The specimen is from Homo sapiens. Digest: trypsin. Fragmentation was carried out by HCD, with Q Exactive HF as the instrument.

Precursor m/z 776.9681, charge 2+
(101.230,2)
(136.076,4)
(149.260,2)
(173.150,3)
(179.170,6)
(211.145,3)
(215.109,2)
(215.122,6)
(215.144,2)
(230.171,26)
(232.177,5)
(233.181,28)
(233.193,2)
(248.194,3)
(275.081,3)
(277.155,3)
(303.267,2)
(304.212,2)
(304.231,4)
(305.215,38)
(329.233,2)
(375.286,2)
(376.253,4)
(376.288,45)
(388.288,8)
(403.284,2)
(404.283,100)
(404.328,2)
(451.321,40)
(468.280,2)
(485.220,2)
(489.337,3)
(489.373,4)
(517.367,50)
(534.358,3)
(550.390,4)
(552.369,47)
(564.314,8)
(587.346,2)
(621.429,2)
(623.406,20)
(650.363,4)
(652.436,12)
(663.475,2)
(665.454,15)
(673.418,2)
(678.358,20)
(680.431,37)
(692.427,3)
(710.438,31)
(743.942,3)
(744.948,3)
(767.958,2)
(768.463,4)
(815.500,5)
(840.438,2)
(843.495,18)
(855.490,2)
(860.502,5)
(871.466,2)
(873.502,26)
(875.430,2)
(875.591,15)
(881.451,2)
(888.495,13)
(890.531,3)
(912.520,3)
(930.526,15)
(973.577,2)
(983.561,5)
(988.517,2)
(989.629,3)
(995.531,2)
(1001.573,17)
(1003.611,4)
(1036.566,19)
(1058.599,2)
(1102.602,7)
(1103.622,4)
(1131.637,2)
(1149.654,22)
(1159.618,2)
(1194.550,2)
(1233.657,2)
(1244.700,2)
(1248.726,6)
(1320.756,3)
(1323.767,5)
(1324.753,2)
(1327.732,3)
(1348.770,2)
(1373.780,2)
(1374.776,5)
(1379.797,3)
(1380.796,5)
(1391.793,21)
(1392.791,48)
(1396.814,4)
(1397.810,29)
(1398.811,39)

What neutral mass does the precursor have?
(m/z − 1.00728) × 2 = 1551.922 Da.

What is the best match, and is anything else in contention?
[TMTpro]-VLYYSATK[TMTpro]
Chance of being right: 99%
Other possibilities: n/a

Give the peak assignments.
136.08 imm Y, 277.16 int. LY, 305.22 whole tag, 376.29 a1, 404.28 b1, 451.32 y1, 489.37 a2, 517.37 b2, 534.36 y2-H2O, 552.37 y2, 623.41 y3, 652.44 a3, 680.43 b3, 692.43 y4-H2O, 710.44 y4, 767.96 p-H2O 2+, 815.50 a4, 843.50 b4, 855.49 y5-H2O, 873.50 y5, 912.52 b5-H2O, 930.53 b5, 983.56 b6-H2O, 1001.57 b6, 1036.57 y6, 1102.60 b7, 1131.64 y7-H2O, 1149.65 y7

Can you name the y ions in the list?
y1, y2, y3, y4, y5, y6 and y7.

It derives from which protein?
DNA (cytosine-5)-methyltransferase 1 (DNMT1, P26358), residues 921 to 928.

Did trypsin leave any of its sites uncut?
The peptide contains none.